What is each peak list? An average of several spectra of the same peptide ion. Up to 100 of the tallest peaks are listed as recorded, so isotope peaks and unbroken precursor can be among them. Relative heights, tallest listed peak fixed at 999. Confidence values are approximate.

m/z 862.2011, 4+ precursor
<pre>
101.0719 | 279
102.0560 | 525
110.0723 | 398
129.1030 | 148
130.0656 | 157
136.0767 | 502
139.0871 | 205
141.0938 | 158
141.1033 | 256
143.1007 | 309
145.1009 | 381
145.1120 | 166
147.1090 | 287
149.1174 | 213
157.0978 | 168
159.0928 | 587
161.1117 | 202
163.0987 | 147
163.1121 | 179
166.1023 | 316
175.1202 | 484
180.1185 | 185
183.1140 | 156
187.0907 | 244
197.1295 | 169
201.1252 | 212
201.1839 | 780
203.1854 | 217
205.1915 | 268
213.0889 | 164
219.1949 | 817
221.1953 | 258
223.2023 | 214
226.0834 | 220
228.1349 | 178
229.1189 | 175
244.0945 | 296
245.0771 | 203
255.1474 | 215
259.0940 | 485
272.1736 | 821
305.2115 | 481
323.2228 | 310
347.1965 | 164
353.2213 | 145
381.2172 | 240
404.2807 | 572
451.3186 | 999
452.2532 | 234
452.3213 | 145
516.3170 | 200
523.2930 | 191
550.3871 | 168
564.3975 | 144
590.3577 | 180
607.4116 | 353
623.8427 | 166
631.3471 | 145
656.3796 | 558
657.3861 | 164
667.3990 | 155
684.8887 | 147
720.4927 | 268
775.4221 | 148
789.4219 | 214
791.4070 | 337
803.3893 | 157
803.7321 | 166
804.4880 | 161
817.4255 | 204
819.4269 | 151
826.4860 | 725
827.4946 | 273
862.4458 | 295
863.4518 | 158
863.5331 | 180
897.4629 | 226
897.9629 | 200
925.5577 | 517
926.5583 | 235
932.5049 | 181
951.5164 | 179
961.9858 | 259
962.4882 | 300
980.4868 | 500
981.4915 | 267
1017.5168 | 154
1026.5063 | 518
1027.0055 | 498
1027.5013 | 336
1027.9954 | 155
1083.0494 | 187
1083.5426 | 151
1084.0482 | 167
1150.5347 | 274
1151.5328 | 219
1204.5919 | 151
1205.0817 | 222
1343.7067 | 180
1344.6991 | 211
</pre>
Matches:
1. [iTRAQ8plex]-TITEFC[Carbamidomethyl]LHTGISEEELNEIVGLGVVEPR, 90%
Modifications: an iTRAQ 8-plex tag on the N-terminus and carbamidomethylation on C6
Elemental formula: C144[13C]7H245N38[15N]O50S
Share of listed intensity explained: 33%
Bonds covered: 11 of 27
From protein: Chaperone modulatory protein CbpM (cbpM, P63264)
Position in protein: 9-36
Peak assignments: 175.1202 y1+ +R, 272.1736 y2+ +P, 656.3796 y6+, 826.4860 y8+ +GL, 925.5577 y9+ +V, 789.4219 b11++, 897.4629 b13++ +SE, 961.9858 b14++ +E, 1026.5063 b15++ +E, 1083.0494 b16++ +L, 1204.5919 b18++ +NE, 255.1474 y2-NH3+, 228.1349 GLG internal, 102.0560 imm E, 110.0723 imm H, 305.2115 cleaved tag, 657.3861 y6+ isotope, 827.4946 y8+ isotope, 897.9629 b13++ isotope, 926.5583 y9+ isotope, 962.4882 b14++ isotope, 1027.0055 b15++ isotope, 1027.5013 b15++ 2nd isotope, 1027.9954 b15++ 3rd isotope, 1083.5426 b16++ isotope, 1084.0482 b16++ 2nd isotope, 1205.0817 b18++ isotope

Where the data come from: The sample was sourced from Escherichia coli. For these spectra the fragmentation method was HCD.